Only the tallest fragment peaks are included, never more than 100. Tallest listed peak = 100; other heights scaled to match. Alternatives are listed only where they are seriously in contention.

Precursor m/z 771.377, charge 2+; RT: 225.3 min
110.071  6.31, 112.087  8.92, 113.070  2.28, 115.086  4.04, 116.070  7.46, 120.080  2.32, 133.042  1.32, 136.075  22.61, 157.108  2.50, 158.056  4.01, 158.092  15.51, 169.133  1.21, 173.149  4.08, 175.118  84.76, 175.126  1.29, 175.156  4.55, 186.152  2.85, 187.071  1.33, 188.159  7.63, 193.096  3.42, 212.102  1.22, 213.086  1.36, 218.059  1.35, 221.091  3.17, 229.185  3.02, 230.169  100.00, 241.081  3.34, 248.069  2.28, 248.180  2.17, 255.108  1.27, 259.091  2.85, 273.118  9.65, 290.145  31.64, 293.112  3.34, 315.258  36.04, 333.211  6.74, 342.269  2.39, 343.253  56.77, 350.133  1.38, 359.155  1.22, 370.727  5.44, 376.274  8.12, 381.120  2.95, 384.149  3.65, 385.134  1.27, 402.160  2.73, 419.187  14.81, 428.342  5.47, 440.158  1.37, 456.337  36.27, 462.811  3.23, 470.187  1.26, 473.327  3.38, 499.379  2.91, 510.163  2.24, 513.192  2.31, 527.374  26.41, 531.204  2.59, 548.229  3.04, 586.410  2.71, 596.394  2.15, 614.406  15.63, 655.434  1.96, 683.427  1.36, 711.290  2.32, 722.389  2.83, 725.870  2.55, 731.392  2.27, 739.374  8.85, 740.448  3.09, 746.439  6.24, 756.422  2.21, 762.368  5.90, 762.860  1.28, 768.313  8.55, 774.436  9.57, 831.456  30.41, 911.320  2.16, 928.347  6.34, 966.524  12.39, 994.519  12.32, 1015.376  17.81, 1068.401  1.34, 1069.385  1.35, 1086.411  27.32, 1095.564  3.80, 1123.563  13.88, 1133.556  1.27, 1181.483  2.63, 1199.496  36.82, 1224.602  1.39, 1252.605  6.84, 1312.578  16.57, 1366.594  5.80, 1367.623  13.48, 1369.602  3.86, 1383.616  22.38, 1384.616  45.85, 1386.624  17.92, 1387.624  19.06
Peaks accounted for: y1 +R 175.118, y2 +D 290.145, y3 +E 419.187, y4 +E 548.229, y5 +Y 711.290, y6 +G 768.313, y7 +C(+57.02) 928.347, y8 +S 1015.376, y9 +A 1086.411, y10 +L 1199.496, b1 +(+229.16)-L 343.253, b2 +L 456.337, b3 +A 527.374, b4 +S 614.406, b5 +C(+57.02) 774.436, b6 +G 831.456, b7 +Y 994.519, b8 +E 1123.563, b9 +E 1252.605, b10 +D 1367.623, y1-H2O 157.108, y1-NH3 158.092, y2-NH3 273.118, y3-NH3 402.160, y4-NH3 531.204, y7-NH3 911.320, y9-H2O 1068.401, y9-NH3 1069.385, y10-H2O 1181.483, b4-H2O 596.394, b5-H2O 756.422, a1 315.258, a2 428.342, a3 499.379, a4 586.410, a5 746.439, a7 966.524, a8 1095.564, a9 1224.602, prec-H2O++ 762.368, prec-NH3++ 762.860, int. GY-CO 193.096, int. C(+57.02)G 218.059, int. GY 221.091, int. EE-H2O 241.081, int. SC(+57.02) 248.069, int. EE 259.091, int. YE 293.112, int. GYE 350.133, int. C(+57.02)GY 381.120, int. C(+57.02)GYE 510.163, imm(R-NH3) 112.087, imm(C(cam)) 133.042, imm(Y) 136.075, whole tag 230.169
Best hit: (+229.16)-LLASC(+57.02)GYEEDR, 0.99
Formula: C62[13C]4H105N16[15N]O23S | Monoisotopic mass: 1540.7394 Da | Matched intensity: 74% | Bond coverage: 10 of 10 | Source protein: Nephrocystin 3-like N-terminal domain-containing protein (CHLRE_01g039500v5, A0A2K3E799) | Residues: 1335-1345 | Species: Chlamydomonas reinhardtii | Measured neutral mass: 1540.739 Da

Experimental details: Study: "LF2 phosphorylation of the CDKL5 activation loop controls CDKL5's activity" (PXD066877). The sample under study is from Chlamydomonas reinhardtii. Recorded for this sample: method: TMT 6-plex, Q Exactive Plus. Digest: trypsin. Fragmented by HCD.